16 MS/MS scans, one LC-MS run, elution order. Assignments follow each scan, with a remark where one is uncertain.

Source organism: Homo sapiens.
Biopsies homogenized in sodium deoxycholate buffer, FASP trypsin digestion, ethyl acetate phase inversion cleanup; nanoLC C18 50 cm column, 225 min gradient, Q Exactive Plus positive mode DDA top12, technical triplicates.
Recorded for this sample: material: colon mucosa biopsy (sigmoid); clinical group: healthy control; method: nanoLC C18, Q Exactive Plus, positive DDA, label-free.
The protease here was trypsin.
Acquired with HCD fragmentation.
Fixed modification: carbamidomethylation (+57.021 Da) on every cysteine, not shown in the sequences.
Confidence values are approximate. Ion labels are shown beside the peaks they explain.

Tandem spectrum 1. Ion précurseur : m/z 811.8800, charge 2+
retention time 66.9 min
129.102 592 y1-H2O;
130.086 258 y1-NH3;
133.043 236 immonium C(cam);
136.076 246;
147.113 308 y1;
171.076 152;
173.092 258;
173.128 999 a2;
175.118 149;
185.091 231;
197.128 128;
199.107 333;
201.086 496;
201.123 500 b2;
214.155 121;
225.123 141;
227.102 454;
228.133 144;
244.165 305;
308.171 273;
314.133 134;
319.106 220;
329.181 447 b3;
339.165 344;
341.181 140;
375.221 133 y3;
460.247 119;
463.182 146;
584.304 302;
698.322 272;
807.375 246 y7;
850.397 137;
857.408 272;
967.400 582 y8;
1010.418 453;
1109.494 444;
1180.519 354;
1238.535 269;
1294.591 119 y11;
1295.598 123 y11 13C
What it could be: {"TVQLN(+0.98)VCSSEEVEK": "80%", "TVQLNVCSSEEVEK at M+1": "10%"}
Species: Homo sapiens

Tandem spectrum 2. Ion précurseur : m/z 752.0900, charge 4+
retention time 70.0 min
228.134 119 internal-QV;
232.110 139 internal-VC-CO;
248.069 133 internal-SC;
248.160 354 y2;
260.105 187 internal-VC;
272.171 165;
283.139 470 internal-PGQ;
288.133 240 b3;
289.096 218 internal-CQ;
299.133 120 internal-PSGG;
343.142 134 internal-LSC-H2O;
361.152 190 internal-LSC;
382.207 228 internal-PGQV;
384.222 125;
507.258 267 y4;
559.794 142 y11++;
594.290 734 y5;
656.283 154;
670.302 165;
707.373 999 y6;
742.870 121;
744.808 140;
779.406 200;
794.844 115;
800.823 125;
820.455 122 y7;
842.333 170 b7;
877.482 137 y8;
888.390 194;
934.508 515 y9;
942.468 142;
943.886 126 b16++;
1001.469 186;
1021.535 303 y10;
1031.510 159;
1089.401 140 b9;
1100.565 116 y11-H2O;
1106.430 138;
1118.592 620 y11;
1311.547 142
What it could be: {"GMVCQEHSCKPGQVCQPSGGILSCVTK at M+1": "70%", "GMVCQEHSCKPGQ(+0.98)VCQPSGGILSCVTK": "10%", "GMVCQEHSCKPGQVCQ(+0.98)PSGGILSCVTK": "10%"}
Species: Homo sapiens

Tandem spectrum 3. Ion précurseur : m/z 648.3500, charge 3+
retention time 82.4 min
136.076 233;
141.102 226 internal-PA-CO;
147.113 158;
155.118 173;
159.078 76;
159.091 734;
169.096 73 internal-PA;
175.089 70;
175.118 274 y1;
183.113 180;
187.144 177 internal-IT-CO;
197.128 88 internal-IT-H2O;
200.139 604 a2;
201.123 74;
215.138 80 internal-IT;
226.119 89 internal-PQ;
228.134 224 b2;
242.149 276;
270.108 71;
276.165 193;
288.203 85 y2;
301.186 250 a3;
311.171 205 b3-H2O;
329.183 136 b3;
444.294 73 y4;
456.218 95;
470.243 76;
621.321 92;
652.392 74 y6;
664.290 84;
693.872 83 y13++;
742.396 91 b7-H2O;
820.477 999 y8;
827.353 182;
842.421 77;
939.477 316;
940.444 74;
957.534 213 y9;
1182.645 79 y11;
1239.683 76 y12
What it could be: {"NITLNFGPQHPAAHGVLR at M+1": "85%"}
Modified residues: none; Molecular formula: C87H136N28O23; Species: Homo sapiens

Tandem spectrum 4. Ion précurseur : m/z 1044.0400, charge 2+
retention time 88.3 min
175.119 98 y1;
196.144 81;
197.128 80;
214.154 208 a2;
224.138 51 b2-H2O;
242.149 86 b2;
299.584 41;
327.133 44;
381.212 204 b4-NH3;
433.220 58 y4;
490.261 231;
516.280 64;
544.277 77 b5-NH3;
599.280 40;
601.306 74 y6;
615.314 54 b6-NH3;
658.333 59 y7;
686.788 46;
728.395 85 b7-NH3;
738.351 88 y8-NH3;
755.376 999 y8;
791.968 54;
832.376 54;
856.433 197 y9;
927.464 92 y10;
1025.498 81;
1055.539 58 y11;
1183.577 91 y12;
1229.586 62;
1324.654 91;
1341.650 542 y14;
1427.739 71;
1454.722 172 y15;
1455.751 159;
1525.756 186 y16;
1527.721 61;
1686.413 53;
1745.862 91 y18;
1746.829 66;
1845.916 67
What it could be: {"QIVGYAIGTQQATPGPANSGR at M+1": "90%"}
Modified residues: none; Molecular formula: C89H144N28O30; Species: Homo sapiens

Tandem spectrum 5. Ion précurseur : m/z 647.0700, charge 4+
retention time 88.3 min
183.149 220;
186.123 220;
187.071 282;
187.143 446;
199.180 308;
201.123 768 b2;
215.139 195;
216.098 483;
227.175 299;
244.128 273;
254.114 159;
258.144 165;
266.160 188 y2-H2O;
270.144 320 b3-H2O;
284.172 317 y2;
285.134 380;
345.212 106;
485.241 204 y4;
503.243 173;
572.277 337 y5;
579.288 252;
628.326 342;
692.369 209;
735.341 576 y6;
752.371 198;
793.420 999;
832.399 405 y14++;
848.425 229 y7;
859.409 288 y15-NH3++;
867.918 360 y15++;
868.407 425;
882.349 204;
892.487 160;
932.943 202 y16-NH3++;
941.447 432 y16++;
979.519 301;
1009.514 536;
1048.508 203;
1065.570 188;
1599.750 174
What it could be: {"SLSTTNVFACSDRPTVIYSSNHK at M+1": "85%"}
Modified residues: only the fixed ones; Molecular formula: C110H174N32O38S; Species: Homo sapiens

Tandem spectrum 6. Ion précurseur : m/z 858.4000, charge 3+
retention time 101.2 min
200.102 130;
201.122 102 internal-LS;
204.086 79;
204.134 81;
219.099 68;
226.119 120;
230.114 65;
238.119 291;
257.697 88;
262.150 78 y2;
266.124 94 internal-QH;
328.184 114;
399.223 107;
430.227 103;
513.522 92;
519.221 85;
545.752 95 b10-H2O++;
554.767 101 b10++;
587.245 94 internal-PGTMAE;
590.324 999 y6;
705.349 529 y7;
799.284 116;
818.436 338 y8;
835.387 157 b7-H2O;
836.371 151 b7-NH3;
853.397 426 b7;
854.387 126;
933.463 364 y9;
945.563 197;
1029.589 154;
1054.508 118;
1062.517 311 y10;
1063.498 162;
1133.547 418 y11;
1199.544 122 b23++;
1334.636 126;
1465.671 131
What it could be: {"LQQHQSMPGTMAEAEDLDGGTLSR at M+1": "90%"}
Modified residues: none; Molecular formula: C104H170N32O40S2; Species: Homo sapiens

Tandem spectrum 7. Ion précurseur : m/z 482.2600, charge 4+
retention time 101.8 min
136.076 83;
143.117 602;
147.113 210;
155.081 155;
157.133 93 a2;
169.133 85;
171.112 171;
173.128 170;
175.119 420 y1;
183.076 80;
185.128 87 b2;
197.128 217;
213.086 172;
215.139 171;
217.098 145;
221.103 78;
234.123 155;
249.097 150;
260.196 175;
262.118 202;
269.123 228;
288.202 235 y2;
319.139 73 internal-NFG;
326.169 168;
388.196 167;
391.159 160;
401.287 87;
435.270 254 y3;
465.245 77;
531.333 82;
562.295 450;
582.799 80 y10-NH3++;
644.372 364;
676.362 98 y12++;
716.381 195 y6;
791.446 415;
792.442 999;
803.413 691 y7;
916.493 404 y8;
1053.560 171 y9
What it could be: {"IAQNFGLQHLSSGHFLR at M+1": "90%"}
Modified residues: none; Molecular formula: C87H133N27O23; Species: Homo sapiens

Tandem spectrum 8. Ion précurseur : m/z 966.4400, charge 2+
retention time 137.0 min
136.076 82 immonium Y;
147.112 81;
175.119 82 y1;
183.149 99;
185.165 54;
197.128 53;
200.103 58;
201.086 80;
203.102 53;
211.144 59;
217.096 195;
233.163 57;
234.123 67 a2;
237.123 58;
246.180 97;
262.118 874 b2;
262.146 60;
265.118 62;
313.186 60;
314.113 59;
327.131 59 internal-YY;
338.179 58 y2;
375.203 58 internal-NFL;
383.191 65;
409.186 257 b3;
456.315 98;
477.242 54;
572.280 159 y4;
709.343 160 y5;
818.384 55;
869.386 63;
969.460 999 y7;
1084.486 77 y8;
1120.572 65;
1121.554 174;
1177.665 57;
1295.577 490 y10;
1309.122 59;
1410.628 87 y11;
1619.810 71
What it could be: {"FNFLN(+0.98)PNDPYHAYYR": "90%", "FNFLNPNDPYHAYYR at M+1": "5%"}
Modified residues: deamidation on N5; Molecular formula: C92H118N22O25; Mass error: +0.8 ppm; Species: Homo sapiens

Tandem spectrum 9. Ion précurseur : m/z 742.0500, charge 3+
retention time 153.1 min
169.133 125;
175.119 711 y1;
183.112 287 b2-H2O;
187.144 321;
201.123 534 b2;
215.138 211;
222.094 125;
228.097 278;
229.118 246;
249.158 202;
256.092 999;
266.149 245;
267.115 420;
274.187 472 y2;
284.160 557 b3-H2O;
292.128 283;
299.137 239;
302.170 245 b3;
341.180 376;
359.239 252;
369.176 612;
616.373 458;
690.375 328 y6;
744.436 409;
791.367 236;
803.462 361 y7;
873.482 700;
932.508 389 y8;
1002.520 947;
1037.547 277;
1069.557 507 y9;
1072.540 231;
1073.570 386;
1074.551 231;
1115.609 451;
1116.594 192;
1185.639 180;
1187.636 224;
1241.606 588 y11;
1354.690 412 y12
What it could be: {"ISTLYYQLGDHELSLSEVR at M+1": "90%"}
Modified residues: none; Molecular formula: C99H155N25O33; Species: Homo sapiens

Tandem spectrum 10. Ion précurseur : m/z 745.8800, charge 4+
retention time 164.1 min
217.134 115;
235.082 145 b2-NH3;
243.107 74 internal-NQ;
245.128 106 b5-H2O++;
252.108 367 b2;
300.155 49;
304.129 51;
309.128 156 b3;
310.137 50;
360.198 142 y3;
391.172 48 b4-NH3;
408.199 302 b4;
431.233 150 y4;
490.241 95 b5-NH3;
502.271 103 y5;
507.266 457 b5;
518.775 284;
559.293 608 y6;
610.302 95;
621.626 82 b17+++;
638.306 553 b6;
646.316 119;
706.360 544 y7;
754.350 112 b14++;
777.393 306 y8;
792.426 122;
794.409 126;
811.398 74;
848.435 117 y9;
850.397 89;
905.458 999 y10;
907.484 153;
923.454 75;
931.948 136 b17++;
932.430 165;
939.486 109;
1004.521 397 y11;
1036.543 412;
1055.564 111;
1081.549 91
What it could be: {"NHGVVMPDANKENTLNQLVGAAFGAAGQR at M+1": "80%"}

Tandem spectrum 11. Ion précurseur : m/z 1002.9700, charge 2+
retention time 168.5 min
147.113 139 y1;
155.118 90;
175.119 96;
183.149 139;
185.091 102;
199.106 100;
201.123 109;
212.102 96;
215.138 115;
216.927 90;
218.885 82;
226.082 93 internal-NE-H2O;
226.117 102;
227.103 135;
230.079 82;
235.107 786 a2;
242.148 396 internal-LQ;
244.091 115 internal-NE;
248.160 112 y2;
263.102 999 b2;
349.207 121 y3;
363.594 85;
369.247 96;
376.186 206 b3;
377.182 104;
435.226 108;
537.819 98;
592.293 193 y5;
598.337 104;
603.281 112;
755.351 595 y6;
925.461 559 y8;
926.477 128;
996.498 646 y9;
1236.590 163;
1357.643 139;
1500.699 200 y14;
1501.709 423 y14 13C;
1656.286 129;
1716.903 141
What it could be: {"DFLQGSSCIAGIYNETTK at M+1": "85%"}
Modified residues: only the fixed ones; Molecular formula: C86H134N22O31S; Species: Homo sapiens

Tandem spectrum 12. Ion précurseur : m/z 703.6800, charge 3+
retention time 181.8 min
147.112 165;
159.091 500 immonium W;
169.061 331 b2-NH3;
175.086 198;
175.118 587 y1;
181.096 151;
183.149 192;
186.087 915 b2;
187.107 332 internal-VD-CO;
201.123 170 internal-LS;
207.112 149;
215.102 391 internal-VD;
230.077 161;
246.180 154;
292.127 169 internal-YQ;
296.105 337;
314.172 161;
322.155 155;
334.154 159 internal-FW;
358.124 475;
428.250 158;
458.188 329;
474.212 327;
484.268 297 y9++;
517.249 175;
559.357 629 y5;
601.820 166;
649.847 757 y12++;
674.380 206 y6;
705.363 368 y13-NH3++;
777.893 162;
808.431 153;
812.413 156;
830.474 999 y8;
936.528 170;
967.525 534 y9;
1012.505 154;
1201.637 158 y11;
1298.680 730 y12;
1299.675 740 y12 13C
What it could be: {"ANFWYQPSFHGVDLSALR at M+1": "80%", "ANFWYQ(+0.98)PSFHGVDLSALR": "10%"}
Species: Homo sapiens

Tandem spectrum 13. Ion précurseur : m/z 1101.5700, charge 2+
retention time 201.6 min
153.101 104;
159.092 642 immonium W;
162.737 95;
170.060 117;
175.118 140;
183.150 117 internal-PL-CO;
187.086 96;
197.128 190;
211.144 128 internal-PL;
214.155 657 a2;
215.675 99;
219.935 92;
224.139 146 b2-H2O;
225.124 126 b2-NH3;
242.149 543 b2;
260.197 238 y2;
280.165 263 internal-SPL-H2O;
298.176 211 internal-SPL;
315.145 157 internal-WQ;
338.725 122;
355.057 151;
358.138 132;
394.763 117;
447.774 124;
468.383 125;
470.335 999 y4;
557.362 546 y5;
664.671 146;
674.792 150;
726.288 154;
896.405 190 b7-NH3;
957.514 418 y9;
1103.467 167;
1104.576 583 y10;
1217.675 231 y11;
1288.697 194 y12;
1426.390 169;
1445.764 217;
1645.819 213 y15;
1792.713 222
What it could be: {"QIWQDNQALFGDEVSPLLK at M+1": "90%"}
Modified residues: none; Molecular formula: C100H153N25O31; Species: Homo sapiens

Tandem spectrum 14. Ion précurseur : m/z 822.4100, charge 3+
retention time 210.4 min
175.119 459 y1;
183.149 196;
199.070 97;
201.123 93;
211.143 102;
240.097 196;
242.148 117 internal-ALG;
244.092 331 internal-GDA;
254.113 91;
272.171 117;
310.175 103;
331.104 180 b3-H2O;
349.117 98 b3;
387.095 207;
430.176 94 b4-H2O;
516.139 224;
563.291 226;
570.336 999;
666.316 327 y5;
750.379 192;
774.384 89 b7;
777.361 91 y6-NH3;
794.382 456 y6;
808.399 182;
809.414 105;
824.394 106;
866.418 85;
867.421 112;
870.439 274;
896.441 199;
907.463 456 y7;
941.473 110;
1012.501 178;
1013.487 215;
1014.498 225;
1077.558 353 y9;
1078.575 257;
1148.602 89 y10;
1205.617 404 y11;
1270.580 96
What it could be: {"SCTVLNVEGDALGAGLLQNYVDR at M+1": "90%"}
Modified residues: only the fixed ones; Molecular formula: C104H170N30O37S; Species: Homo sapiens

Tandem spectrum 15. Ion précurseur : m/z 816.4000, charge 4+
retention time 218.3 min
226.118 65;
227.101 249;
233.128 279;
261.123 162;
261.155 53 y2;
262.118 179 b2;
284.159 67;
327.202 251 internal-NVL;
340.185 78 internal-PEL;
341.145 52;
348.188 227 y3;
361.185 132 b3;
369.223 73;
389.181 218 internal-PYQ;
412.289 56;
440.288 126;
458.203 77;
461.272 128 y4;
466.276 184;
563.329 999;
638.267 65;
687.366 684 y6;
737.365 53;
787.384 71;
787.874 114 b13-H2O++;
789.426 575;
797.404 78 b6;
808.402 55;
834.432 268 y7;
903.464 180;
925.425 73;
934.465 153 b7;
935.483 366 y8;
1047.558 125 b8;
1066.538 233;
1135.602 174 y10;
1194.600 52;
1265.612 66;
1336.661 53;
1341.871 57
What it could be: {"FNVLHWHIVDDQ(+0.98)SFPYQSITFPELSNK": "35%", "FNVLHWHIVDDQSFPYQ(+0.98)SITFPELSNK": "30%", "FNVLHWHIVDDQSFPYQSITFPELSNK at M+1": "25%"}
Species: Homo sapiens

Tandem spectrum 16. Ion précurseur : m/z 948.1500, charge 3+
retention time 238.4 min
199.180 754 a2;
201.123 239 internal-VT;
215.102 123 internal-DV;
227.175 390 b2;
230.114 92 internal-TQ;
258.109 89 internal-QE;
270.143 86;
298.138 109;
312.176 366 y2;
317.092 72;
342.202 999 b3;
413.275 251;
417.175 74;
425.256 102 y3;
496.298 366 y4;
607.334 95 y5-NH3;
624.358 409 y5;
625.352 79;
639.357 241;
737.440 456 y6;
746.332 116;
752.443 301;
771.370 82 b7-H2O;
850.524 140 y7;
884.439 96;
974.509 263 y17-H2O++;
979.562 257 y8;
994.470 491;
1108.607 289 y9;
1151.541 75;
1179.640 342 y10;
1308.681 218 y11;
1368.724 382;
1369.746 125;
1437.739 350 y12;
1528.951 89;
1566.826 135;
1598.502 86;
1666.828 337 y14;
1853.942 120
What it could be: {"LLDVTCSSLSVTQEEAEELLQALHR at M+1": "90%"}
Modified residues: only the fixed ones; Molecular formula: C120H201N33O44S; Species: Homo sapiens